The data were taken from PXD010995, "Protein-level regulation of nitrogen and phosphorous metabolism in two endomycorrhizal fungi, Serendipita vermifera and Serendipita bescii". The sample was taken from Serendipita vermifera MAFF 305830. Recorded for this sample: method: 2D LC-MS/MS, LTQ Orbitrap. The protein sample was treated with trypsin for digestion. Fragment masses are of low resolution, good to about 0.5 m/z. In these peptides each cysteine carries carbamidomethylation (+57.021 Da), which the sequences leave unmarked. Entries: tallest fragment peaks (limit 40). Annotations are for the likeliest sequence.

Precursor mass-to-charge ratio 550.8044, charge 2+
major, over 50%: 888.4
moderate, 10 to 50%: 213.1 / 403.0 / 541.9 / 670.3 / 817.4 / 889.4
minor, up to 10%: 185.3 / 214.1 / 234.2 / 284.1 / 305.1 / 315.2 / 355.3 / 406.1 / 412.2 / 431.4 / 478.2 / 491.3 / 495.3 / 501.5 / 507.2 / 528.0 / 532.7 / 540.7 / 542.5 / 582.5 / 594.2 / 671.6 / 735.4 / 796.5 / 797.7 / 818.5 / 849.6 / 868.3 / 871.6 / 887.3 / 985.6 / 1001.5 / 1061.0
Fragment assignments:
- y2, 234.2
- y3, 305.1
- y4, 406.1
- y5, 507.2
- y6, 670.3
- y7, 817.4
- y8, 888.4
- y9, 1001.5
- b2, 213.1
- b3, 284.1
- b4, 431.4
- b5, 594.2
- b7, 796.5
- b8-18, 849.6
- a2, 185.3
- a4, 403.0
- parent-18^2+, 541.9
- y7 13C, 818.5
- y8 13C, 889.4
Top candidate: VLAFYTTASK - very strong
Theoretical neutral mass: 1099.5914 Da
Explained intensity: 81%
Bonds covered: 8 of 9
Source protein: RRM domain-containing protein (M408DRAFT_17535, A0A0C3AZM0)
Precursor neutral mass: 1099.594 Da